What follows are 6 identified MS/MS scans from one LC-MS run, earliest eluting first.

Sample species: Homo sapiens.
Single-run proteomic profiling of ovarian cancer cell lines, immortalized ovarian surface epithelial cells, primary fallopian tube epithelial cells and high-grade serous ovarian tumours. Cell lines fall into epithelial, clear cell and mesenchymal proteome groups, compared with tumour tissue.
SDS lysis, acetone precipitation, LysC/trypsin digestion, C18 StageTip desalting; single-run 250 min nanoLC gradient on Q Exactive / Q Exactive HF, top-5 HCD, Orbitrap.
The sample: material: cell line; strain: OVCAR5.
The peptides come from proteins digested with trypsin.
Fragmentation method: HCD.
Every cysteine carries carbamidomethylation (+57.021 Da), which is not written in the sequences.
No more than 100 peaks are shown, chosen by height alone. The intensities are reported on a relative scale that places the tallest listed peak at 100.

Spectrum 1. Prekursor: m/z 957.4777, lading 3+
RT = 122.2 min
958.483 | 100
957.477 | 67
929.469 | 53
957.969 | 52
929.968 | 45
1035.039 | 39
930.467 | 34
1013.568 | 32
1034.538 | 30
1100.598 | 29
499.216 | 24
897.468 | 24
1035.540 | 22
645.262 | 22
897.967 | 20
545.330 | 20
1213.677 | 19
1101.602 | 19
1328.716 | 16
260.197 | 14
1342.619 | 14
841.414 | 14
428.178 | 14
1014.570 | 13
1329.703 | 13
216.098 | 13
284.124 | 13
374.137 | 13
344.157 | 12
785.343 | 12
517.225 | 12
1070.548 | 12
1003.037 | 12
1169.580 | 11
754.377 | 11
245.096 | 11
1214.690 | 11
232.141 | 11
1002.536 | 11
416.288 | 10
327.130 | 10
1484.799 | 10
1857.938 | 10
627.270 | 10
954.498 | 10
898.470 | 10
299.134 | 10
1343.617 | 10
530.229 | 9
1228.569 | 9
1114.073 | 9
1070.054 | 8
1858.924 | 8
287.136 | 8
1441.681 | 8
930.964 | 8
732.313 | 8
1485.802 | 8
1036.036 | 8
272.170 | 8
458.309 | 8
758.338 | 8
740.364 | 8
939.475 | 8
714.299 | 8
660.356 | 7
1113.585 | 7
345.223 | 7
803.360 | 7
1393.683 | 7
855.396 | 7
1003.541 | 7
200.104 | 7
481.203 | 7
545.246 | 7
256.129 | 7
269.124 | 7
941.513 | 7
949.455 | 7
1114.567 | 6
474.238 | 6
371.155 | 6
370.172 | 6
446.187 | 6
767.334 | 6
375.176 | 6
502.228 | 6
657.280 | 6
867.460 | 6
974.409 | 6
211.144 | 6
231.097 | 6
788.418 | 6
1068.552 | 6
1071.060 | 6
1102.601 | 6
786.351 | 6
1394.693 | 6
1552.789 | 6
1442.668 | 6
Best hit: ATESGAQSAPLPM[+15.9949]EGVDISPKQDEGVLK [secure]
Bonds covered: 16 of 27
Organism: Homo sapiens
Order not fixed by the main ion series: A1-G5, P10-L11, P12-E14, G15-V16, P20-K21, G25-V26, L27-K28
Peak annotations: int. AQ 200.10, int. PL 211.14, int. QS 216.10, int. TE 231.10, int. PM[+15.9949] 245.10, int. SAP 256.13, y(2) 260.20, int. AQS-18 269.12, b(3)-18 284.12, int. AQS 287.14, int. SGAQ 344.16, b(4)-18 371.16, int. PM[+15.9949]E 374.14, y(4) 416.29, b(5)-18 428.18, b(5) 446.19, b(6)-18 499.22, b(6) 517.23, int. PM[+15.9949]EGV 530.23, y(5) 545.33, b(7)-18 627.27, y(6) 660.36, b(8)-18 714.30, b(8) 732.31, b(9)-18 785.34, b(9)-18 13C 786.35, y(7) 788.42, b(9) 803.36, y(17)-64^2 897.47, y(17)-64^2 13C 897.97, y(17)-64^2 13C2 898.47, y(17)^2 929.47, y(17)^2 13C 929.97, y(17)^2 13C2 930.47, y(17)^2 13C3 930.96, parent^3 957.48, y(19)-64^2 1002.54, y(19)-64^2 13C 1003.04, y(19)-64^2 13C2 1003.54, y(9) 1013.57, y(9) 13C 1014.57, y(19)^2 1034.54, y(19)^2 13C 1035.04, y(19)^2 13C2 1035.54, y(19)^2 13C3 1036.04, y(20)^2 1070.05, y(20)^2 13C 1070.55, y(10) 1100.60, y(10) 13C 1101.60, y(10) 13C2 1102.60, y(21)^2 1113.59, y(11) 1213.68, y(11) 13C 1214.69, y(12) 1328.72, y(14) 1484.80, y(14) 13C 1485.80, y(17) 1857.94

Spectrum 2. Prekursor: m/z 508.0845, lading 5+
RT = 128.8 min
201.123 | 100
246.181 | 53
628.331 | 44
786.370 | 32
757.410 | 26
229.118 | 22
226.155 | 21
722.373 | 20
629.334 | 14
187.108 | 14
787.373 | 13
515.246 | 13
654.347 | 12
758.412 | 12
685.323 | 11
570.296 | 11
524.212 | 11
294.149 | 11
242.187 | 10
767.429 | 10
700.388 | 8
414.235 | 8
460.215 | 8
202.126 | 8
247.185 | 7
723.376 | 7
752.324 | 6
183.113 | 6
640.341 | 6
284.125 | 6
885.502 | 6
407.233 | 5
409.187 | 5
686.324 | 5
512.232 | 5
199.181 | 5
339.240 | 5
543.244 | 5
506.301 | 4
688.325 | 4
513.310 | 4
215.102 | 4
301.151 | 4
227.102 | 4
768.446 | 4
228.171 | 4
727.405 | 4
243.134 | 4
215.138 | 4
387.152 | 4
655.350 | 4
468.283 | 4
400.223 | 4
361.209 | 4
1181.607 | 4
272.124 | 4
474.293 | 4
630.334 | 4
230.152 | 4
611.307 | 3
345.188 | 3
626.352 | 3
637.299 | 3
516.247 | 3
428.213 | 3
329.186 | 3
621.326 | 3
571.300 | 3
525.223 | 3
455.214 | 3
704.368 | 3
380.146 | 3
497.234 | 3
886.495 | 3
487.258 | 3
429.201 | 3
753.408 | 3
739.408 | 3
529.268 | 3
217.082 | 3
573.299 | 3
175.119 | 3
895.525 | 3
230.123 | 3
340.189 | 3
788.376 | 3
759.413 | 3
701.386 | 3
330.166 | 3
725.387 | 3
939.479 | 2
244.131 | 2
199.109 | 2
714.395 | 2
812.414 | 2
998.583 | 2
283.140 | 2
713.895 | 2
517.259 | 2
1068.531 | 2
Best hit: IKGDVDVSAPKLEGELKGPELDVK [secure]
Bonds covered: 12 of 23
Organism: Homo sapiens
Order not fixed by the main ion series: I1-K2, G3-D4, V5-D6, S8-K11, L12-E15, P19-E20, V23-K24
Peak annotations: b(4)-17^2 199.11, y(2)-18 228.17, b(2) 242.19, y(2) 246.18, y(2) 13C 247.19, int. GDV 272.12, int. GPE 284.13, int. KGD 301.15, int. PKL 339.24, int. PEL 340.19, y(3) 361.21, int. GDVD 387.15, int. KGDV 400.22, b(4) 414.24, int. DVDV 429.20, int. PELD 455.21, int. PKLE 468.28, y(4) 474.29, b(6)-17 611.31, b(6) 628.33, b(6) 13C 629.33, b(6) 13C2 630.33, int. PKLEGE 654.35, int. PKLEGE 13C 655.35, y(6) 700.39, y(6) 13C 701.39, y(13)^2 713.90, y(13)^2 13C 714.40, b(7) 727.41, y(7) 757.41, y(7) 13C 758.41, y(7) 13C2 759.41, y(8) 885.50, y(9) 998.58

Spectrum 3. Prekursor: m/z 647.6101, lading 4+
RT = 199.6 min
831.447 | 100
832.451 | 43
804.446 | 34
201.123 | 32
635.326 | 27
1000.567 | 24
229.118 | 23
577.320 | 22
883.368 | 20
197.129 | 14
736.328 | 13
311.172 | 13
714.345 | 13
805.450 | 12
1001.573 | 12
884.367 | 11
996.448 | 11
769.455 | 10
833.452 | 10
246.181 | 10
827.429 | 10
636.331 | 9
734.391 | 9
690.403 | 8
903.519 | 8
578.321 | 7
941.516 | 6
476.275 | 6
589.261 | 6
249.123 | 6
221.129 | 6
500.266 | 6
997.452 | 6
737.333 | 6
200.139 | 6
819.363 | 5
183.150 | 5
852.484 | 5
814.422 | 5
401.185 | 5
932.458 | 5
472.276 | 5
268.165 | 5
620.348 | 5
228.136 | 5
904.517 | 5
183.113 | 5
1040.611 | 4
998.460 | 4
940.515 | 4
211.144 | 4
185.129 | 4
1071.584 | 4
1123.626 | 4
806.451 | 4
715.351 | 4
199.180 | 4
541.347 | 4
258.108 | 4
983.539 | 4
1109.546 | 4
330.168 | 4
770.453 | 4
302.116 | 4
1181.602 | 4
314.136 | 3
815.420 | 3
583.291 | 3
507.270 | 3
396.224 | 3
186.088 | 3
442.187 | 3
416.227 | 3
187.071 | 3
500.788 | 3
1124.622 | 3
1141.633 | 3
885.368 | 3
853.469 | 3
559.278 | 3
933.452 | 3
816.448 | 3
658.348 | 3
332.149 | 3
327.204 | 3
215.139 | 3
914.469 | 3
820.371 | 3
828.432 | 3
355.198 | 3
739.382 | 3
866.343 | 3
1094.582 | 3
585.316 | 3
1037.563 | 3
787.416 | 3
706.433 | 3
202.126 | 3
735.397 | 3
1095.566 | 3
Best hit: VETGILRPGM[+15.9949]VVTFAPVNITTEVK [secure]
Bonds covered: 12 of 23
Organism: Homo sapiens
Order not fixed by the main ion series: V1-E2, G4-I5, L6-R7, P8-V11, V12-A15, T21-E22, V23-K24
Peak annotations: a(2) 201.12, a(2) 13C 202.13, b(2) 229.12, y(2) 246.18, int. APV 268.17, int. PGM[+15.9949] 302.12, int. PVN 311.17, int. VNI 327.20, b(3) 330.17, int. PGM[+15.9949]V 401.19, a(5) 472.28, y(4) 476.28, b(5) 500.27, y(9)^2 500.79, y(5) 577.32, y(5) 13C 578.32, b(11)^2 585.32, y(6) 690.40, b(7) 769.46, b(7) 13C 770.45, y(7)-17 787.42, y(7) 804.45, y(7) 13C 805.45, y(7) 13C2 806.45, y(8) 903.52, y(8) 13C 904.52, b(18)-18^2 940.52, y(9)-17 983.54, y(9) 1000.57, y(9) 13C 1001.57

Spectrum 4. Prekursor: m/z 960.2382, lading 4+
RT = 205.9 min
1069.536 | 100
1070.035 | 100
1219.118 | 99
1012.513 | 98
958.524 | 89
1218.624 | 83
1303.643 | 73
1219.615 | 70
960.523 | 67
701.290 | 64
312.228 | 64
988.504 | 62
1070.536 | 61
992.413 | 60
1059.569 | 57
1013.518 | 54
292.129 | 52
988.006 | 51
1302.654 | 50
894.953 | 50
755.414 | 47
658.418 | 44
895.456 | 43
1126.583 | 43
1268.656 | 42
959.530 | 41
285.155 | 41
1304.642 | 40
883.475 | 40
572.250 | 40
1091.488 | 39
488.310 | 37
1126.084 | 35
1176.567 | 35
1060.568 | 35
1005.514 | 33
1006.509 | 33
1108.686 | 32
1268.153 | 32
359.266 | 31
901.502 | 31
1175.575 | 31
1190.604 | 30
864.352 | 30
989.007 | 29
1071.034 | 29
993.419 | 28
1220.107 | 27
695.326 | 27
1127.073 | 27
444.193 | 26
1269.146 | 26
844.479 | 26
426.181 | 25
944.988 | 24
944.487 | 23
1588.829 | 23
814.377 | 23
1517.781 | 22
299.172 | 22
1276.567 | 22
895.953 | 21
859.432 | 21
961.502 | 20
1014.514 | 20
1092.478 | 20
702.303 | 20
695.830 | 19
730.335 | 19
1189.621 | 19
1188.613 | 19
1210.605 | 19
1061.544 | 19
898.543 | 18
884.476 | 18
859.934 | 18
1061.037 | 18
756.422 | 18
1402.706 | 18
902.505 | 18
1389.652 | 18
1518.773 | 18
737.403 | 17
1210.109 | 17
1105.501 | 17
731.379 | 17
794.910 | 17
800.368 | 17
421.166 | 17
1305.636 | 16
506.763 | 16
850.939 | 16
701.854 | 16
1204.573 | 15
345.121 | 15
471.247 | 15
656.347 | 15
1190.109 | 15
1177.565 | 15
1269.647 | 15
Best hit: VVLPCSVQEYQVGQLYSVAEASKNETGGGEGIEVLK [secure]
Bonds covered: 25 of 35
Organism: Homo sapiens
Order not fixed by the main ion series: V1-L3, P4-S6, G13-Q14, S22-K23, G29-E30, G31-I32, V34-K36
Peak annotations: int. QVG 285.16, int. YQ 292.13, int. GQL 299.17, b(3) 312.23, int. PCS 345.12, y(3) 359.27, int. PCSV 444.19, y(10)-17^2 471.25, y(4) 488.31, int. PCSVQ 572.25, b(6) 656.35, y(6) 658.42, int. PCSVQE 701.29, b(7)-18 737.40, b(7) 755.41, b(7) 13C 756.42, y(16)^2 794.91, y(8) 844.48, y(17)^2 859.43, y(17)^2 13C 859.93, b(8) 883.48, b(8) 13C 884.48, y(18)^2 894.95, y(18)^2 13C 895.46, y(18)^2 13C2 895.95, y(9) 901.50, y(9) 13C 902.51, y(19)^2 944.49, y(19)^2 13C 944.99, y(10) 958.52, y(10) 13C 959.53, y(20)^2 988.01, y(20)^2 13C 988.50, y(20)^2 13C2 989.01, b(9) 1012.51, b(9) 13C 1013.52, b(9) 13C2 1014.51, y(11) 1059.57, y(11) 13C 1060.57, y(21)^2 1069.54, y(21)^2 13C 1070.04, y(21)^2 13C2 1070.54, y(21)^2 13C3 1071.03, y(22)^2 1126.08, y(22)^2 13C 1126.58, b(10) 1175.58, y(12) 1188.61, y(12) 13C 1189.62, y(24)-17^2 1210.11, y(24)-17^2 13C 1210.61, y(24)^2 1218.62, y(24)^2 13C 1219.12, y(24)^2 13C2 1219.62, y(24)^2 13C3 1220.11, y(25)^2 1268.15, y(25)^2 13C 1268.66, y(13) 1302.65, b(11) 1303.64, b(11) 13C 1304.64, b(11) 13C2 1305.64, b(12) 1402.71, y(15) 1517.78, y(15) 13C 1518.77, y(16) 1588.83

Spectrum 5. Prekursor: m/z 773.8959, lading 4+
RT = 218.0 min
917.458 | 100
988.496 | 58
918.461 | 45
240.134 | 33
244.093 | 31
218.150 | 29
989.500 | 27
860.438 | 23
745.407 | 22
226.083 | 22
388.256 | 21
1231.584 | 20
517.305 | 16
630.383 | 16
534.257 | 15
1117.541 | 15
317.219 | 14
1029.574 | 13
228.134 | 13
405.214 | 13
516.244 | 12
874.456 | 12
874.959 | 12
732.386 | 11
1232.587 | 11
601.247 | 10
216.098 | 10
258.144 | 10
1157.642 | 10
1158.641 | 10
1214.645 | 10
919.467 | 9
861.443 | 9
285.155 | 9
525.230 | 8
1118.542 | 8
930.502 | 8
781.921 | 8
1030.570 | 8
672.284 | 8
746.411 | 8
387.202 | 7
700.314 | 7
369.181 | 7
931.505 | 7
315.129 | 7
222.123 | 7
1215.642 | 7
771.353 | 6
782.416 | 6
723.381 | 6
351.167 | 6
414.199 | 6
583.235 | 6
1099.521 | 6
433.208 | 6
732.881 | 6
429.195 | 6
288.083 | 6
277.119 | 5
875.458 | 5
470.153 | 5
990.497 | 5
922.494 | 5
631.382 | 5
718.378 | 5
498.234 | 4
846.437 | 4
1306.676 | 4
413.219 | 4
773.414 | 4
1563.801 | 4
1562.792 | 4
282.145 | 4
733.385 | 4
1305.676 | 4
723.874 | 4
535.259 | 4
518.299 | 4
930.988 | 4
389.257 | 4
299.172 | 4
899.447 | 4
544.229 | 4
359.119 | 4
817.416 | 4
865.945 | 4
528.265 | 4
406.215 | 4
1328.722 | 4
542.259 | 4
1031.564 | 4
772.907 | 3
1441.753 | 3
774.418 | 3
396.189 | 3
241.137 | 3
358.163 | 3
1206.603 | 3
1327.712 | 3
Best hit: EKFEPTVFRDTLVQGLNEAGDDLEAVAK isolated at M+1 [probable]
Bonds covered: 16 of 27
Organism: Homo sapiens
Order not fixed by the main ion series: E1-K2, P5-L12, Q14-G15, L23-E24, A27-K28
Peak annotations: int. NE-28 216.10, y(2) 218.15, int. NE-18 226.08, int. VQ 228.13, b(2)-18 240.13, b(2)-18 13C 241.14, int. NE 244.09, b(2) 258.14, int. FE 277.12, int. VQG 285.16, int. GDD 288.08, int. QGL 299.17, int. NEA 315.13, y(3) 317.22, int. DLE 358.16, int. AGDD 359.12, b(3)-18 387.20, y(4) 388.26, y(4) 13C 389.26, b(3) 405.21, b(3) 13C 406.22, int. GLNE 414.20, b(4)-18 516.24, b(4) 534.26, b(4) 13C 535.26, y(6) 630.38, y(6) 13C 631.38, b(12)-18^2 723.38, b(12)^2 732.39, y(7) 745.41, y(7) 13C 746.41, b(13)^2 781.92, b(13)^2 13C 782.42, y(8) 860.44, y(8) 13C 861.44, b(15)-17^2 865.95, b(15)^2 874.46, b(15)^2 13C 874.96, b(15)^2 13C2 875.46, y(9)-18 899.45, y(9) 917.46, y(9) 13C 918.46, y(9) 13C2 919.47, y(10) 988.50, y(10) 13C 989.50, y(10) 13C2 990.50, y(11)-18 1099.52, y(11) 1117.54, y(11) 13C 1118.54, y(12) 1231.58, y(12) 13C 1232.59

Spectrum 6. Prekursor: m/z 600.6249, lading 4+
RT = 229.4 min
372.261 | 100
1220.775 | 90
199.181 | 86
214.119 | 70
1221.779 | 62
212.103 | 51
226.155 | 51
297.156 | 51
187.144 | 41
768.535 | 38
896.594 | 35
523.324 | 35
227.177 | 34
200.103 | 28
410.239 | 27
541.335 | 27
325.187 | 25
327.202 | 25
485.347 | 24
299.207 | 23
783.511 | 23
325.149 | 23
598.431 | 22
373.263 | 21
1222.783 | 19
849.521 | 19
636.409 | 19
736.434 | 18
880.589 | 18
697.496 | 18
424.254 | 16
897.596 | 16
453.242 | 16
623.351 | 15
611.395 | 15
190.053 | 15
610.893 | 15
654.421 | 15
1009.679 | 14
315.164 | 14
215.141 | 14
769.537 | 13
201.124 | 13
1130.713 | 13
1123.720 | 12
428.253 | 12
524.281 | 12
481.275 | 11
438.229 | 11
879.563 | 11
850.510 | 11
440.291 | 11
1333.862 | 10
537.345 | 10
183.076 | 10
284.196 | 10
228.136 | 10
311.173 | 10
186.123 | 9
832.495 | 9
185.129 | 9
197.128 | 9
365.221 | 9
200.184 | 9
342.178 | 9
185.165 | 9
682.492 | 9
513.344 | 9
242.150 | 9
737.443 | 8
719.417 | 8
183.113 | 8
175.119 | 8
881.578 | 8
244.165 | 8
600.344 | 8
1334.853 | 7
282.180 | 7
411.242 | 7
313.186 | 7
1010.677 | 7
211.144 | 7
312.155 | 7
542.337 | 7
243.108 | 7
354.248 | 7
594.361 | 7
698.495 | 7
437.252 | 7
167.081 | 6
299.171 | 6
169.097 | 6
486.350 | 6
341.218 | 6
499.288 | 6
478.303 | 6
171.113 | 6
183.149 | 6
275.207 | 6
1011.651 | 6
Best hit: LLGGVTIAQGGVLPNIQAVLLPKK [secure]
Bonds covered: 17 of 23
Order not fixed by the main ion series: A8-V12
Peak annotations: a(2) 199.18, a(2) 13C 200.18, int. GGV 214.12, b(2) 227.18, int. LGG 228.14, int. QGG 243.11, y(2) 275.21, b(3) 284.20, int. QAV 299.17, int. IAQ 313.19, int. GGVT 315.16, int. LPN 325.19, int. LGGV 327.20, b(4) 341.22, int. QGGV 342.18, y(3)-18 354.25, y(3) 372.26, y(3) 13C 373.26, int. VLPN 424.25, b(5) 440.29, y(4) 485.35, y(4) 13C 486.35, a(6) 513.34, b(6)-18 523.32, int. PNIQA 524.28, b(6) 541.34, b(6) 13C 542.34, y(5) 598.43, y(11)^2 610.89, y(11)^2 13C 611.40, int. PNIQAV 623.35, b(7)-18 636.41, b(7) 654.42, y(6) 697.50, y(6) 13C 698.50, y(7) 768.54, y(7) 13C 769.54, y(8)-17 879.56, y(8) 896.59, y(8) 13C 897.60, y(9) 1009.68, y(9) 13C 1010.68, y(10) 1123.72, y(11) 1220.78, y(11) 13C 1221.78, y(11) 13C2 1222.78, y(12) 1333.86